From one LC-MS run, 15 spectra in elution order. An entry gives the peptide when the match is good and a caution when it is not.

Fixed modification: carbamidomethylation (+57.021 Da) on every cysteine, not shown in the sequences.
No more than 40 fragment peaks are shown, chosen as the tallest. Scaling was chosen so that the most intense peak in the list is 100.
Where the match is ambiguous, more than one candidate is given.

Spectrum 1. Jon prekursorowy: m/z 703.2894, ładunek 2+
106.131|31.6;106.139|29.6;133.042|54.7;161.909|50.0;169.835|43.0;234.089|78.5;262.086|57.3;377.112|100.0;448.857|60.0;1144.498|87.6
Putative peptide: CTDCDYTTNKK - 60%
Interpreted peaks: 1144.498: y(9), 262.086: b(2), 377.112: b(3), 133.042: a(1), 234.089: a(2)

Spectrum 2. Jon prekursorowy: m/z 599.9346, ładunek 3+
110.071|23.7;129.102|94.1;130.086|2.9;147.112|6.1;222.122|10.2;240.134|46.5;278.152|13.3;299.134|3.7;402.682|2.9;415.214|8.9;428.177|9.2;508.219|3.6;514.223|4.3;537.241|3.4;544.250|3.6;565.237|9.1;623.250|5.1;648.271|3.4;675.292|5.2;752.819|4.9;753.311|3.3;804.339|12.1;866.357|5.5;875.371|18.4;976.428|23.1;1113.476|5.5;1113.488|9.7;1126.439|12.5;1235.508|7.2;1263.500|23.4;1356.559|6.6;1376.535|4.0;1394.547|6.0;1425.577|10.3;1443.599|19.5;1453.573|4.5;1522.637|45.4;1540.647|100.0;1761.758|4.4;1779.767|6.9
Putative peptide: EKPSNEHTAEMEHMK - 99%
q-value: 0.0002
Interpreted peaks: 147.112: y(1), 278.152: y(2), 415.214: y(3), 544.250: y(4), 675.292: y(5), 804.339: y(6), 875.371: y(7), 976.428: y(8), 1113.476: y(9), 1356.559: y(11), 1443.599: y(12), 1540.647: y(13), 514.223: y(13)³⁺, 129.102: y(1)-H2O, 130.086: y(1)-NH3, 1425.577: y(12)-H2O, 1522.637: y(13)-H2O, 240.134: b(2)-H2O, 402.682: b(7)-H2O²⁺, 299.134: int. PSN, 428.177: int. PSNE, 565.237: int. PSNEH, 110.071: immonium H

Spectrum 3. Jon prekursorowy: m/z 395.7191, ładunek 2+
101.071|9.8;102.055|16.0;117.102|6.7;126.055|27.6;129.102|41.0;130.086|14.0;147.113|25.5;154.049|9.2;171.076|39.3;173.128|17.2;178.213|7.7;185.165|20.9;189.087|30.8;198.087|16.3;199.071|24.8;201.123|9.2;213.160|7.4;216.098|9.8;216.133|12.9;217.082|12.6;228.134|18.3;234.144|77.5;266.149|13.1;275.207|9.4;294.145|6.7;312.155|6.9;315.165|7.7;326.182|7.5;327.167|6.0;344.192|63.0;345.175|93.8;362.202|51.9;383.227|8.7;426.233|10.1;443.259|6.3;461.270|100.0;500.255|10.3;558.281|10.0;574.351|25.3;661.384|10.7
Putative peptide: ESLVQSK - 99%
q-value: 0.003
Interpreted peaks: 147.113: y(1), 234.144: y(2), 362.202: y(3), 461.270: y(4), 574.351: y(5), 661.384: y(6), 217.082: b(2), 129.102: y(1)-H2O, 130.086: y(1)-NH3, 216.133: y(2)-H2O, 344.192: y(3)-H2O, 345.175: y(3)-NH3, 443.259: y(4)-H2O, 199.071: b(2)-H2O, 312.155: b(3)-H2O, 102.055: a(1), 189.087: a(2), 173.128: int. SL-CO, 185.165: int. LV-CO, 198.087: int. QS-H2O, 201.123: int. SL, 213.160: int. LV, 216.098: int. QS, 228.134: int. VQ, 315.165: int. VQS, 101.071: immonium Q

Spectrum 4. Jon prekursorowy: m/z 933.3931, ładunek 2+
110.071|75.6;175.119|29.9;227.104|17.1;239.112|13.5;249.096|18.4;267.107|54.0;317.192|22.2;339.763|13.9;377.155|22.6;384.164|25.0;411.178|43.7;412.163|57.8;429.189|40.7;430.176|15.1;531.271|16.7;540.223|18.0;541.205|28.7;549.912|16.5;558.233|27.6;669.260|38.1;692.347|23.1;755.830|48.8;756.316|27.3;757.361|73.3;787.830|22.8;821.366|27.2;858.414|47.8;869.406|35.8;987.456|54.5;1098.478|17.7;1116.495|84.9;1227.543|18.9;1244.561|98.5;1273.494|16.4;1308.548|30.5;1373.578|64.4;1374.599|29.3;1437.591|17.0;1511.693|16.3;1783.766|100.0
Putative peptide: QYHEQEETPEMM(ox)AAR - 45%; else QYHEQEETPEM(ox)MAAR - 40%
The fragments leave the site open.
Interpreted peaks (top candidate): 175.119: y(1), 317.192: y(3), 821.366: y(7), 411.178: y(7)²⁺, 1308.548: y(11), 1437.591: y(12), 787.830: y(13)²⁺, 429.189: b(3), 558.233: b(4), 531.271: y(5)-CH4SO, 757.361: y(7)-CH4SO, 858.414: y(8)-CH4SO, 987.456: y(9)-CH4SO, 1116.495: y(10)-CH4SO, 1244.561: y(11)-CH4SO, 755.830: y(13)-CH4SO²⁺, 412.163: b(3)-NH3, 540.223: b(4)-H2O, 541.205: b(4)-NH3, 669.260: b(5)-NH3, 110.071: immonium H

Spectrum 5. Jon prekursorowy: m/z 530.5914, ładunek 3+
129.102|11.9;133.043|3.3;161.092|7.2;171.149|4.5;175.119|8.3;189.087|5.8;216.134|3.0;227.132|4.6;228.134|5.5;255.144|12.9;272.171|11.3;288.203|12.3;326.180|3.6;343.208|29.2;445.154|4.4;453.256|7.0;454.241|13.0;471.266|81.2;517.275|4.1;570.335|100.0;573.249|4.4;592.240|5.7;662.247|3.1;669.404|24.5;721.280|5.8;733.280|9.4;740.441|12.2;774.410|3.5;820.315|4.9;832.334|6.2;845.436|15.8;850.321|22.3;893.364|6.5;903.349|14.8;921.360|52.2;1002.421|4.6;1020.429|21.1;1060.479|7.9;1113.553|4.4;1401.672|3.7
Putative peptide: TSCKDDDVAVQVPR - 40%; else TSCKDDDAVVQVPR - 30%
The order of two neighbouring residues is in doubt.
Interpreted peaks (top candidate): 175.119: y(1), 272.171: y(2), 669.404: y(6), 1113.553: y(10), 1401.672: y(12), 189.087: b(2), 592.240: b(5), 921.360: b(8), 255.144: y(2)-NH3, 903.349: b(8)-H2O, 161.092: a(2), 893.364: a(8), 445.154: int. DDDV, 133.043: immonium C(cam)

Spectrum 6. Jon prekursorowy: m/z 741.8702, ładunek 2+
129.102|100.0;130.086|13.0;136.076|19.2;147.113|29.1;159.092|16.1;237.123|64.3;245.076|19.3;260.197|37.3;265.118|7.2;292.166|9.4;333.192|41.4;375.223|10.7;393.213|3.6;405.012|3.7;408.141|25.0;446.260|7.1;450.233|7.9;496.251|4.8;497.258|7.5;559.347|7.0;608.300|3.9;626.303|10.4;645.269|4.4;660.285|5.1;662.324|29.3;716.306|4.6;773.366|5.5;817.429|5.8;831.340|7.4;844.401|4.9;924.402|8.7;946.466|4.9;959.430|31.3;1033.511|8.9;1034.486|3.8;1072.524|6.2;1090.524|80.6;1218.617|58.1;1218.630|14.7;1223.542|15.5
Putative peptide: TYKGSEEELADIK - 99%
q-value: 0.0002
Interpreted peaks: 147.113: y(1), 260.197: y(2), 375.223: y(3), 446.260: y(4), 559.347: y(5), 817.429: y(7), 946.466: y(8), 1033.511: y(9), 1090.524: y(10), 1218.617: y(11), 265.118: b(2), 393.213: b(3), 450.233: b(4), 924.402: b(8), 1223.542: b(11), 129.102: y(1)-H2O, 130.086: y(1)-NH3, 1072.524: y(10)-H2O, 237.123: a(2), 292.166: int. YK, 136.076: immonium Y

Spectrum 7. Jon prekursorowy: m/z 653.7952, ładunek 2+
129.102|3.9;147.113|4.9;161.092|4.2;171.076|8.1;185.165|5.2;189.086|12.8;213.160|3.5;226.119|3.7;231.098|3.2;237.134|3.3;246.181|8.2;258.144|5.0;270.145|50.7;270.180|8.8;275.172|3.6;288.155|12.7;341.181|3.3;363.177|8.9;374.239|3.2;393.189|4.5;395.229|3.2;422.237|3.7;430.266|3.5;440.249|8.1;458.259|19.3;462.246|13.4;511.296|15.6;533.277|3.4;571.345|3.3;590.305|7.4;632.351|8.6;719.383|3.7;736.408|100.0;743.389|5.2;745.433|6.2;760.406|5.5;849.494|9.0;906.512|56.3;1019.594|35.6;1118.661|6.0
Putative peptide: EETGM(ox)GDIPDVK - 90%
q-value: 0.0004
Interpreted peaks: 147.113: y(1), 246.181: y(2), 458.259: y(4), 571.345: y(5), 743.389: y(7), 129.102: y(1)-H2O, 440.249: y(4)-H2O, 231.098: a(2)

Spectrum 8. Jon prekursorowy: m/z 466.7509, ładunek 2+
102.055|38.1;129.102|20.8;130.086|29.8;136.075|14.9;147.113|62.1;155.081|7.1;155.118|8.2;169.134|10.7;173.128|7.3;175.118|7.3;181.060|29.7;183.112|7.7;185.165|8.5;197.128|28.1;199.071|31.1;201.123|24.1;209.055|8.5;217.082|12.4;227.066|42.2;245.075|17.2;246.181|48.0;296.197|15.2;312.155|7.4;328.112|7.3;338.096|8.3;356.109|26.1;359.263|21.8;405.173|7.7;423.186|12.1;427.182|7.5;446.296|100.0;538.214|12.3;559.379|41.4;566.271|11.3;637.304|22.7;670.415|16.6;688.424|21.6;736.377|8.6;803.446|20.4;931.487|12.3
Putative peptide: EDELSLVK - 99%
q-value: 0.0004
Interpreted peaks: 147.113: y(1), 246.181: y(2), 359.263: y(3), 446.296: y(4), 559.379: y(5), 688.424: y(6), 803.446: y(7), 245.075: b(2), 129.102: y(1)-H2O, 130.086: y(1)-NH3, 670.415: y(6)-H2O, 227.066: b(2)-H2O, 356.109: b(3)-H2O, 102.055: a(1), 217.082: a(2), 173.128: int. LS-CO, 183.112: int. LS-H2O, 201.123: int. LS

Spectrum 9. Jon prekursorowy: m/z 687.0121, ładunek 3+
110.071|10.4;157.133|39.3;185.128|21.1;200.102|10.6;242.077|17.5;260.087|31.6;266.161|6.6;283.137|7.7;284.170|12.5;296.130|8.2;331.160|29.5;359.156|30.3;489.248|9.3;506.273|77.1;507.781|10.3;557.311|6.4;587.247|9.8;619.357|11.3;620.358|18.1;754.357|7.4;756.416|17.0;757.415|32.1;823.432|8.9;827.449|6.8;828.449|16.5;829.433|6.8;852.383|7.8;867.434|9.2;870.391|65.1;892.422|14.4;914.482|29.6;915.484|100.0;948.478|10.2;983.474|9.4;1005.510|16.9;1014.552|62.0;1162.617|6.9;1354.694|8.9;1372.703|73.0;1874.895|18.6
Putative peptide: ALAQEQGQHLIPWMGDHK - 90%
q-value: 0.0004
Interpreted peaks: 284.170: y(2), 200.102: y(3)²⁺, 870.391: y(7), 983.474: y(8), 1874.895: y(16), 185.128: b(2), 266.161: y(2)-H2O, 852.383: y(7)-H2O, 157.133: a(2), 110.071: immonium H

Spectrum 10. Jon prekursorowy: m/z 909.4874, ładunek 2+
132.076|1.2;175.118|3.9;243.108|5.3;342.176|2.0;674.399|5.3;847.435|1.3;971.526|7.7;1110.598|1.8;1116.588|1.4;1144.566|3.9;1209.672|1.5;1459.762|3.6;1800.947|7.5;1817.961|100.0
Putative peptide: NQVSYVRPAEPAFLAR - 90%
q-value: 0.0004
Interpreted peaks: 175.118: y(1), 674.399: y(6), 971.526: y(9), 243.108: b(2), 342.176: b(3), 847.435: b(7), 1144.566: b(10), 1110.598: y(10)-NH3, 1209.672: y(11)-NH3, 1817.961: precursor

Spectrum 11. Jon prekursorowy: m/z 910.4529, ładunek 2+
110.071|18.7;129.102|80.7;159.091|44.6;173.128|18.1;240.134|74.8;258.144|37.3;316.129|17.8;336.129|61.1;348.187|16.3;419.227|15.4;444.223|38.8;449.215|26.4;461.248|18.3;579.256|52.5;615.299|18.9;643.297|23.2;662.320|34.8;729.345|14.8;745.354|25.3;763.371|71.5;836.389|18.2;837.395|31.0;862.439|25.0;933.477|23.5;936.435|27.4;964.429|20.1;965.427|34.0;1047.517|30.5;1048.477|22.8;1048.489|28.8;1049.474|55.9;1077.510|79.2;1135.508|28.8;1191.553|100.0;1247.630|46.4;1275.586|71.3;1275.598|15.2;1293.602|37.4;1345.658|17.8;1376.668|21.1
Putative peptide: EKWESLNAVTSNWQK - 99%
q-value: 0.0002
Interpreted peaks: 461.248: y(3), 662.320: y(5), 763.371: y(6), 862.439: y(7), 933.477: y(8), 1047.517: y(9), 1247.630: y(11), 1376.668: y(12), 258.144: b(2), 444.223: b(3), 837.395: b(14)²⁺, 129.102: y(1)-H2O, 745.354: y(6)-H2O, 240.134: b(2)-H2O, 159.091: immonium W

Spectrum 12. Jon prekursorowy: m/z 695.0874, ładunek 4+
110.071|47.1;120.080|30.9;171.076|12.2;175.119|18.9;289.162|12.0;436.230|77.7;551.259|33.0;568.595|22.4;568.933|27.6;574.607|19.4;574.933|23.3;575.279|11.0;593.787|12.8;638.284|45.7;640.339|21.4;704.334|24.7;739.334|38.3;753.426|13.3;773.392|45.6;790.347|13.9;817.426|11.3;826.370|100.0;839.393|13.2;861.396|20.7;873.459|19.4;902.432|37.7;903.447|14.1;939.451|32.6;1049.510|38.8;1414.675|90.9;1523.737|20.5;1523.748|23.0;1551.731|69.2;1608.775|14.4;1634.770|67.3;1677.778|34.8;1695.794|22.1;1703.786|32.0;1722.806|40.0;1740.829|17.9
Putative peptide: FVRPSADEFHLDHTSVLSTSDFGGR - 99%
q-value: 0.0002
Interpreted peaks: 175.119: y(1), 289.162: y(3), 436.230: y(4), 551.259: y(5), 638.284: y(6), 739.334: y(7), 826.370: y(8), 939.451: y(9), 773.392: b(7), 902.432: b(8), 1049.510: b(9), 593.787: b(10)²⁺, 1414.675: b(12), 1551.731: b(13), 1634.770: b(14)-H2O, 861.396: b(15)-H2O²⁺, 1523.737: a(13), 110.071: immonium H, 120.080: immonium F

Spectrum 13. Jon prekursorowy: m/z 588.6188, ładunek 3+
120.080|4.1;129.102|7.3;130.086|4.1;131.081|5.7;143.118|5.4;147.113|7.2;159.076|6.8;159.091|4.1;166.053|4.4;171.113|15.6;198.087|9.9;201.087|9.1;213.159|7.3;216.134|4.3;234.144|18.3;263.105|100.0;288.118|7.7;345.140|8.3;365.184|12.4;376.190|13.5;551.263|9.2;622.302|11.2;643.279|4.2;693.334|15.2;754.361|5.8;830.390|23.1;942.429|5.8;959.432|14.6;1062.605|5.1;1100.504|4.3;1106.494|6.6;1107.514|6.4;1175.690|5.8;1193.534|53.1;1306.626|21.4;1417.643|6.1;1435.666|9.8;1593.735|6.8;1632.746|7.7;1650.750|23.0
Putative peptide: IGSAELAFEH(ox)AAWMSK - 99%
Interpreted peaks: 147.113: y(1), 234.144: y(2), 365.184: y(3), 551.263: y(4), 622.302: y(5), 693.334: y(6), 1193.534: y(10), 1306.626: y(11), 1435.666: y(12), 1593.735: y(14), 1650.750: y(15), 171.113: b(2), 129.102: y(1)-H2O, 130.086: y(1)-NH3, 216.134: y(2)-H2O, 1417.643: y(12)-H2O, 1632.746: y(15)-H2O, 143.118: a(2), 131.081: int. SA-CO, 159.076: int. SA, 201.087: int. AE, 288.118: int. SAE, 345.140: int. GSAE, 120.080: immonium F, 159.091: immonium W

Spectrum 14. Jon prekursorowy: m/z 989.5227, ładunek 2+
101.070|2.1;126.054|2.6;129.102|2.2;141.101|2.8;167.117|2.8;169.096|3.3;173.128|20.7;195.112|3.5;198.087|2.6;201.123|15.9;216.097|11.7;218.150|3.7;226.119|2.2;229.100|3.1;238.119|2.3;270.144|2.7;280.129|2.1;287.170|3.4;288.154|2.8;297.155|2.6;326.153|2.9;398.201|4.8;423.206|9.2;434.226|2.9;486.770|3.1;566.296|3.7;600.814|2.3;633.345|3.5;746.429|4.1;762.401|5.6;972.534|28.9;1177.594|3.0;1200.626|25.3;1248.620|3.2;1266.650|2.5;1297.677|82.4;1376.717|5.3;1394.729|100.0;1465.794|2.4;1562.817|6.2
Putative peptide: SLSQPAPPPMPILSQSEAK - 99%
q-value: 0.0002
Interpreted peaks: 218.150: y(2), 434.226: y(4), 762.401: y(7), 972.534: y(9), 486.770: y(9)²⁺, 1200.626: y(11), 600.814: y(11)²⁺, 1297.677: y(12), 1394.729: y(13), 1562.817: y(15), 201.123: b(2), 288.154: b(3), 129.102: y(1)-H2O, 1376.717: y(13)-H2O, 270.144: b(3)-H2O, 398.201: b(4)-H2O, 566.296: b(6)-H2O, 173.128: a(2), 141.101: int. PA-CO, 167.117: int. PP-CO, 169.096: int. PA, 195.112: int. PP, 198.087: int. SQ-H2O, 216.097: int. SQ, 226.119: int. QP, 229.100: int. PM, 297.155: int. QPA, 326.153: int. PPM, 423.206: int. PPPM, 633.345: int. PPPMPI, 101.070: immonium Q

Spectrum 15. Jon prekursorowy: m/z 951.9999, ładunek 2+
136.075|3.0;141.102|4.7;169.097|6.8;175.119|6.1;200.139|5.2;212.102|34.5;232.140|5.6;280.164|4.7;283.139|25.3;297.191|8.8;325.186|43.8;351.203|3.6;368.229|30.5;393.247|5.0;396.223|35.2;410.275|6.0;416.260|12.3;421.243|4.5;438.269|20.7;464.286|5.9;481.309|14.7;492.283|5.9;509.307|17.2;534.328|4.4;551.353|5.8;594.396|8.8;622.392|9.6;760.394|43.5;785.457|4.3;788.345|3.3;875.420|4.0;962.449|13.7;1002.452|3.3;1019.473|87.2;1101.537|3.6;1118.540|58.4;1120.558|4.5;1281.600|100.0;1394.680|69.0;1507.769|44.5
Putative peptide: APNILLYVGSDSQEALGR - 99%
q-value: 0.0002
Interpreted peaks: 175.119: y(1), 232.140: y(2), 416.260: y(4), 760.394: y(7), 875.420: y(8), 962.449: y(9), 1019.473: y(10), 1118.540: y(11), 1281.600: y(12), 1394.680: y(13), 1507.769: y(14), 169.097: b(2), 283.139: b(3), 396.223: b(4), 509.307: b(5), 622.392: b(6), 785.457: b(7), 1002.452: y(10)-NH3, 492.283: b(5)-NH3, 141.102: a(2), 368.229: a(4), 481.309: a(5), 594.396: a(6), 212.102: int. PN, 325.186: int. PNI, 438.269: int. PNIL, 551.353: int. PNILL, 136.075: immonium Y

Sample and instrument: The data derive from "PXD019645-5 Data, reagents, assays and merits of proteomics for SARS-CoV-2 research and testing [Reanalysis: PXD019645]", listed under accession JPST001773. Protein cleavage by trypsin. Acquisition was done on Orbitrap Fusion Lumos.